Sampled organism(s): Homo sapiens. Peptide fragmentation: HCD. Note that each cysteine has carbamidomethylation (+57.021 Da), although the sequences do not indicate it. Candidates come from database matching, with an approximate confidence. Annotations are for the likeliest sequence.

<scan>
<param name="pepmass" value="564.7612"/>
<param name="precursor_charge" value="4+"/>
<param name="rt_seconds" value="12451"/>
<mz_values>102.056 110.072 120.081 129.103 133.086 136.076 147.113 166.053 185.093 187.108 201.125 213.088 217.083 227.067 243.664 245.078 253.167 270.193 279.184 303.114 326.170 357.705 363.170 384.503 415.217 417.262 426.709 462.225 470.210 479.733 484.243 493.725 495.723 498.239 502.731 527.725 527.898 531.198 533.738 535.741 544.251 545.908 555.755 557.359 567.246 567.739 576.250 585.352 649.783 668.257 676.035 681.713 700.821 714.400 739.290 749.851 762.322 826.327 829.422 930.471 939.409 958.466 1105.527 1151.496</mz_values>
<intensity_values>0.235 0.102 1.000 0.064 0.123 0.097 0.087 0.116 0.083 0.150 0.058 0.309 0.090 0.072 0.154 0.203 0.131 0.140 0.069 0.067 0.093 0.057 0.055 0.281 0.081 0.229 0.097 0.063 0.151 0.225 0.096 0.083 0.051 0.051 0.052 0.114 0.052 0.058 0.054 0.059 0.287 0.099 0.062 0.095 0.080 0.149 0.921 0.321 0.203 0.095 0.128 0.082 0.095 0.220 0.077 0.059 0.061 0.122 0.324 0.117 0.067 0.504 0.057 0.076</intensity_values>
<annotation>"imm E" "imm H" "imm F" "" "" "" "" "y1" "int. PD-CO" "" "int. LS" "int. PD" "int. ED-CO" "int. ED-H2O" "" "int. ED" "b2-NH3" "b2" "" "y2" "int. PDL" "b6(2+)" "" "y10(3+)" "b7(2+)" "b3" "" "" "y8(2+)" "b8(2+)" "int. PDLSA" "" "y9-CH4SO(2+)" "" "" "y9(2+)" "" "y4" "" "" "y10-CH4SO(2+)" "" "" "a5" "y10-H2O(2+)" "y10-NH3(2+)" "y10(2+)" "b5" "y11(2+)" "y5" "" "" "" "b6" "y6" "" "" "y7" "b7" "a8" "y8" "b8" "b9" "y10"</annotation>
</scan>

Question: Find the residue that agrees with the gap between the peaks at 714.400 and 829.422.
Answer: It works out to 115.022, which fits aspartate (D) (residue mass 115.027).

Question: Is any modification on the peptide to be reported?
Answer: Yes. To report: oxidation on M19.

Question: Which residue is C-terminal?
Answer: Methionine (M).

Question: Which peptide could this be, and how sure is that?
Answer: LRFPAEDEFPDLSAHNNHM[Oxidation]
Probability correct: 99%

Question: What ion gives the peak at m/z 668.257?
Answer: m/z 668.257 = y5; the last 5 residues (HNNHM), charge 1+.

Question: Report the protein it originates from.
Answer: Creatine kinase B-type (CKB, P12277), residues 12 to 30.

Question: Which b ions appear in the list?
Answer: b2, b3, b5, b6, b7, b8 and b9.